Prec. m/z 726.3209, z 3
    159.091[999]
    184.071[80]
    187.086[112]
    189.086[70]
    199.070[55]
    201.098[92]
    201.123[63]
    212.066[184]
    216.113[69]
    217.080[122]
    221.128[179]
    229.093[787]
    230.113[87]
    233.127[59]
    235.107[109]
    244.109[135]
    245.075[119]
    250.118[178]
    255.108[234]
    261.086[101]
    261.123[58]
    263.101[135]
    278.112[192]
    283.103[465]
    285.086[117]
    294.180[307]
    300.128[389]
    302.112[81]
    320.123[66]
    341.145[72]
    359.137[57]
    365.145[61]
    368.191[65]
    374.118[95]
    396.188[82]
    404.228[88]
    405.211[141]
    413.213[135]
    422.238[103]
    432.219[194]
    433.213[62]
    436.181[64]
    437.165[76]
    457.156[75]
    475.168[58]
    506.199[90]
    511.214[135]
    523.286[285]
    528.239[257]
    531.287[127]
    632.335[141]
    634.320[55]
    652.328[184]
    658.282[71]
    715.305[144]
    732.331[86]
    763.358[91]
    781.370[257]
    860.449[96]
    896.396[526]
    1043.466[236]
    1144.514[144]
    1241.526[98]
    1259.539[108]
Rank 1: [Carbamidomethyl]-NGAIDFGWDTFDEETQFK (medium, 70%)
Measured neutral mass: 2175.941 Da
Identified fragments: 159.091 = imm W | 189.086 = internal-DT-CO | 199.070 = internal-DT-H2O | 201.098 = a2 | 212.066 = b2-NH3 | 216.113 = internal-GW-CO | 217.080 = internal-DT | 229.093 = b2 | 230.113 = internal-TQ | 235.107 = internal-DF-CO | 244.109 = internal-GW | 245.075 = internal-DE | 263.101 = internal-DF | 283.103 = b3-NH3 | 294.180 = y2 | 300.128 = b3 | 302.112 = internal-WD | 320.123 = internal-DFG | 359.137 = internal-GWD | 374.118 = internal-DEE | 396.188 = b4-NH3 | 404.228 = y3-H2O | 405.211 = y3-NH3 | 413.213 = b4 | 422.238 = y3 | 475.168 = internal-DEET | 506.199 = internal-DFGW | 511.214 = b5-NH3 | 523.286 = y4 | 528.239 = b5 | 634.320 = y5-H2O | 652.328 = y5 | 658.282 = b6-NH3 | 715.305 = b7-NH3 | 732.331 = b7 | 763.358 = y6-H2O | 781.370 = y6 | 896.396 = y7 | 1043.466 = y8 | 1144.514 = y9 | 1241.526 = y10-H2O | 1259.539 = y10

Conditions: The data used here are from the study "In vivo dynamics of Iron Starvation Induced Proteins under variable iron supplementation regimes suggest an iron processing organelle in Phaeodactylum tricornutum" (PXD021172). Sample from Phaeodactylum tricornutum. Experimental condition: material: cells. The proteins were cleaved with trypsin. Analysis was carried out on Q Exactive Plus.